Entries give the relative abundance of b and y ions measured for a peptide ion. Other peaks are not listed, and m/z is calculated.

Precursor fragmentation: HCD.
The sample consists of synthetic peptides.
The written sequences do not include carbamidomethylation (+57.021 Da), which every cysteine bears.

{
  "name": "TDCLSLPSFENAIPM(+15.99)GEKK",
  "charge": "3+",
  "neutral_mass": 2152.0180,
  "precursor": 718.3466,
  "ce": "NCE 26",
  "mz": [147.113,217.082,275.208,353.184,377.113,461.272,490.197,502.266,577.229,640.321,683.837,690.313,705.360,732.364,788.906,818.444,832.422,888.964,889.481,968.979,1003.524,1026.492,1132.567,1335.589,1463.720],
  "y": [2,20,3,7,30,1,8,1,5,5,3,6,38,100,27,5,81,31,35,23,5,2,2,1,4],
  "ann": ["y1","b2","y2","y6²⁺","b3","y4","b4","y9²⁺","b5","y11²⁺","y12²⁺","b6","y6","y13²⁺","y14²⁺","y7","y15²⁺","y16²⁺","y8","y17²⁺","y9","y18²⁺","y10","b12","y13"]
}

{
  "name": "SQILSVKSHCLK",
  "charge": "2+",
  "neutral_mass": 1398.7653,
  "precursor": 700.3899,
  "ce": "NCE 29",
  "mz": [147.113,216.098,260.197,329.182,536.303,570.795,592.845,627.337,1071.598,1140.583,1184.682,1253.667],
  "y": [12,27,12,33,100,4,30,13,98,3,5,4],
  "ann": ["y1","b2","y2","b3","y9²⁺","b10²⁺","y10²⁺","b11²⁺","y9","b10","y10","b11"]
}

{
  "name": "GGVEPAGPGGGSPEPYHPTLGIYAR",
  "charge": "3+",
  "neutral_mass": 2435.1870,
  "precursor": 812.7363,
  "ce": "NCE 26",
  "mz": [175.119,214.119,343.161,409.219,440.214,445.758,511.251,514.288,568.273,579.325,644.346,692.409,757.394,773.850,793.457,800.910,829.420,857.931,886.442,890.509,934.968,963.479,998.997,1027.568,1047.524,1112.045,1149.517,1287.684,1513.780],
  "y": [2,27,18,2,3,5,10,7,17,3,15,2,17,2,2,5,10,13,10,40,65,50,17,5,100,3,2,7,3],
  "ann": ["y1","b3","b4","y3","b5","y8²⁺","b6","y9²⁺","b7","y5","y11²⁺","y6","y13²⁺","b17²⁺","y7","y14²⁺","y15²⁺","y16²⁺","y17²⁺","y8","y18²⁺","y19²⁺","y20²⁺","y9","y21²⁺","y22²⁺","b14","y11","y13"]
}

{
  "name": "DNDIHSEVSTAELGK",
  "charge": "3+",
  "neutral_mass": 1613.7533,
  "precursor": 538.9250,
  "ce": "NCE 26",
  "mz": [147.113,159.113,204.134,230.077,259.153,309.676,317.218,345.104,353.193,406.164,446.261,455.699,499.215,517.298,579.293,618.346,635.836,682.279,693.349,705.378,750.370,804.446,811.322,910.390,997.422,1020.521],
  "y": [10,4,18,25,5,15,24,10,17,12,19,7,5,56,24,63,15,5,76,100,12,13,48,21,7,12],
  "ann": ["y1","y3²⁺","y2","b2","y5²⁺","y6²⁺","y3","b3","y7²⁺","b7²⁺","y4","b8²⁺","b9²⁺","y5","y11²⁺","y6","y12²⁺","b6","y13²⁺","y7","y14²⁺","y8","b7","b8","b9","y10"]
}

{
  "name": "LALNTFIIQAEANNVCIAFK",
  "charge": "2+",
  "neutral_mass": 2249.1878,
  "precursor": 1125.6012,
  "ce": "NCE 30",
  "mz": [147.113,185.128,294.181,298.213,365.218,412.255,478.302,513.303,638.333,660.372,737.401,773.456,851.444,886.540,965.487,1036.524,1165.567,1236.604,1364.663,1477.747,1590.831,1737.899],
  "y": [21,31,42,22,75,21,20,20,100,71,32,40,29,7,41,62,73,92,76,100,40,8],
  "ann": ["y1","b2","y2","b3","y3","b4","y4","b5","y5","b6","y6","b7","y7","b8","y8","y9","y10","y11","y12","y13","y14","y15"]
}

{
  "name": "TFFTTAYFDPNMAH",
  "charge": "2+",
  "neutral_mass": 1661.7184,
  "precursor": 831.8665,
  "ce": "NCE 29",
  "mz": [156.077,227.114,249.123,358.154,396.192,472.197,497.239,569.250,684.277,831.345,994.409,1065.446,1166.494,1267.541,1414.610],
  "y": [44,12,76,7,18,8,5,100,23,33,58,34,22,26,12],
  "ann": ["y1","y2","b2","y3","b3","y4","b4","y5","y6","y7","y8","y9","y10","y11","y12"]
}

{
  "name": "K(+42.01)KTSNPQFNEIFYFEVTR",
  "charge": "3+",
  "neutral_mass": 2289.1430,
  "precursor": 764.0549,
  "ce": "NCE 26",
  "mz": [175.119,276.167,299.208,349.695,375.235,407.708,413.725,481.243,487.259,504.278,544.280,601.330,608.801,651.346,665.344,698.383,738.878,814.409,820.409,826.442,845.417,961.478,973.510,1074.562,1087.553,1203.604,1216.596,1317.647,1329.680,1464.716],
  "y": [4,5,8,8,7,1,17,3,11,13,9,33,55,41,11,3,6,56,4,21,13,100,12,35,2,13,13,21,6,13],
  "ann": ["y1","y2","b2","b6²⁺","y3","y6²⁺","b7²⁺","y7²⁺","b8²⁺","y4","b9²⁺","b5","b10²⁺","y5","b11²⁺","b6","b12²⁺","y6","b13²⁺","b7","y13²⁺","y7","b8","y8","b9","y9","b10","y10","b11","y11"]
}

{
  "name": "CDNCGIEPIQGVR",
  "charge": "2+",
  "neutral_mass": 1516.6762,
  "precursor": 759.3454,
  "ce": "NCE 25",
  "mz": [175.119,274.187,276.065,331.209,390.108,459.267,550.138,564.795,572.352,607.160,621.817,669.404,720.244,798.447,849.287,911.531,968.552,1059.423,1128.583,1187.482,1242.626,1343.572],
  "y": [12,2,13,20,19,18,20,2,2,9,5,100,15,78,15,12,46,4,37,3,8,2],
  "ann": ["y1","y2","b2","y3","b3","y4","b4","y10²⁺","y5","b5","y11²⁺","y6","b6","y7","b7","y8","y9","b9","y10","b10","y11","b12"]
}

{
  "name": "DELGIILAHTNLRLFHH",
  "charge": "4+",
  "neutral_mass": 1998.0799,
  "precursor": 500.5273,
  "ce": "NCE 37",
  "mz": [156.077,245.077,293.136,392.212,415.182,415.892,440.204,453.586,491.281,519.286,547.983,587.815,623.334,679.876,736.418,821.470,822.473,936.516,1037.564,1174.623],
  "y": [100,57,4,5,2,6,2,6,8,13,2,25,34,32,16,5,4,7,12,5],
  "ann": ["y1","b2","y2","y9³⁺","b4","y10³⁺","y3","y11³⁺","y12³⁺","y8²⁺","y14³⁺","y9²⁺","y10²⁺","y11²⁺","y12²⁺","y14²⁺","y6","y7","y8","y9"]
}

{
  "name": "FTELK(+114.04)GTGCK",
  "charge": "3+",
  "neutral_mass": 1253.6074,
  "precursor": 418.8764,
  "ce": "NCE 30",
  "mz": [147.113,249.123,307.143,364.165,378.166,382.690,439.232,465.213,491.250,503.753,522.234,554.277,764.372,877.456],
  "y": [11,20,11,27,14,12,12,18,5,1,100,4,13,8],
  "ann": ["y1","b2","y2","y3","b3","y6²⁺","y7²⁺","y4","b4","y8²⁺","y5","y9²⁺","y6","y7"]
}

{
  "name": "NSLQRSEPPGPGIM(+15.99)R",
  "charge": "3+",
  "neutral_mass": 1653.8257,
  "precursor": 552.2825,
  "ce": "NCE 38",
  "mz": [175.119,202.082,295.160,315.166,322.154,323.671,372.197,420.723,443.225,492.260,589.313,599.326,646.334,670.841,686.358,727.383,743.387,815.401,840.440,912.453,1066.528],
  "y": [18,28,32,15,3,1,40,41,1,18,29,15,43,7,16,7,49,100,15,6,7],
  "ann": ["y1","b2","y5²⁺","b3","y2","y6²⁺","y7²⁺","y8²⁺","b4","y4","y5","b5","y6","y12²⁺","b6","y13²⁺","y7","b7","y8","b8","b10"]
}

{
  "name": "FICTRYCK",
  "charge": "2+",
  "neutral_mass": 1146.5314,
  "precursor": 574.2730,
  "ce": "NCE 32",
  "mz": [147.113,261.160,307.143,421.190,444.197,470.207,500.739,626.308,678.339,727.356,841.403,887.386,1000.470,1001.433],
  "y": [10,12,6,3,23,3,24,4,5,17,3,100,9,6],
  "ann": ["y1","b2","y2","b3","y6²⁺","y3","y7²⁺","y4","b5","y5","b6","y6","y7","b7"]
}

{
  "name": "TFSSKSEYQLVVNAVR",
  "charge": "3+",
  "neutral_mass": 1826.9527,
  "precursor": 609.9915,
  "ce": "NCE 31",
  "mz": [175.119,249.123,274.187,279.672,336.155,345.224,459.267,465.714,529.743,551.282,558.336,586.285,638.314,657.404,703.394,746.910,767.357,770.488,790.426,898.547,930.420,1058.479,1061.610,1171.563,1190.653,1277.685],
  "y": [16,30,4,1,3,8,44,3,7,2,100,3,2,72,5,2,6,42,16,10,7,11,6,4,3,8],
  "ann": ["y1","b2","y2","y5²⁺","b3","y3","y4","b8²⁺","b9²⁺","b5","y5","b10²⁺","b6","y6","y12²⁺","y13²⁺","b7","y7","y14²⁺","y8","b8","b9","y9","b10","y10","y11"]
}